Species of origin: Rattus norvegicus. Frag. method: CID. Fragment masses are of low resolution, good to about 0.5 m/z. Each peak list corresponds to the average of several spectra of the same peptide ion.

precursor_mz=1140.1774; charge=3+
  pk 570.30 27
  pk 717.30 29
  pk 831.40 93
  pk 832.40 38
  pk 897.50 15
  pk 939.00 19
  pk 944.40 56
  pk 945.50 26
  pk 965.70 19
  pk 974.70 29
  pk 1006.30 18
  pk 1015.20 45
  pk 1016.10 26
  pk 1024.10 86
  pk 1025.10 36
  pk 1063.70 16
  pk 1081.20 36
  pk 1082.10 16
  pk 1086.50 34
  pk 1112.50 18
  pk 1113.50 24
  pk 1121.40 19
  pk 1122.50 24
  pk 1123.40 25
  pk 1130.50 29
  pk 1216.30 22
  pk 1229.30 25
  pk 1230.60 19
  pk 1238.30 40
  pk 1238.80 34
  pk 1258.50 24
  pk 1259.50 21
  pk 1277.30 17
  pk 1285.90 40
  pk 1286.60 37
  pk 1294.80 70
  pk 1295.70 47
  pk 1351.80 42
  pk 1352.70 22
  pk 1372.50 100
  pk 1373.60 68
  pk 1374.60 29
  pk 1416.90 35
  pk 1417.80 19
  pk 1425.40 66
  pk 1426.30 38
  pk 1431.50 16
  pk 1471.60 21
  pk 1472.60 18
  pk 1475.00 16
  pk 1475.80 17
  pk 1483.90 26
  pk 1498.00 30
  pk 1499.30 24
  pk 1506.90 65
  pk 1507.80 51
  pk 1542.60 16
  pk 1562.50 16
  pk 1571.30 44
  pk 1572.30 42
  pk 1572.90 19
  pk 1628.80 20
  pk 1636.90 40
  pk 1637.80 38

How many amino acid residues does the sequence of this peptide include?
A total of 29 residues.

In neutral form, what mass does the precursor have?
3417.510 Da, where the mass equals 3 times (m/z − 1.00728).

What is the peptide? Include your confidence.
AHIMPAEFSSC[+57.0215]SLNSDEAVNQWLNFYEMK
Confidence in the match: 0.99
Other candidates: none close

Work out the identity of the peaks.
y4 (570.30), y5 (717.30), y6 (831.40), y6 iso1 (832.40), b8 (897.50), b17^2 (939.00), y7 (944.40), y7 iso1 (945.50), b18^2 (974.70), b19^2 (1024.10), b20^2 (1081.20), y8-18 (1112.50), y8-17 (1113.50), y8 (1130.50), b22^2 (1238.30), y9 (1258.50), y9 iso1 (1259.50), b23^2 (1294.80), b24^2 (1351.80), y10 (1372.50), y10 iso1 (1373.60), b25^2 (1425.40), b13 (1431.50), y11 (1471.60), y11 iso1 (1472.60), y25^2 (1483.90), b26^2 (1506.90), y12 (1542.60), b27^2 (1571.30), b28^2 (1636.90)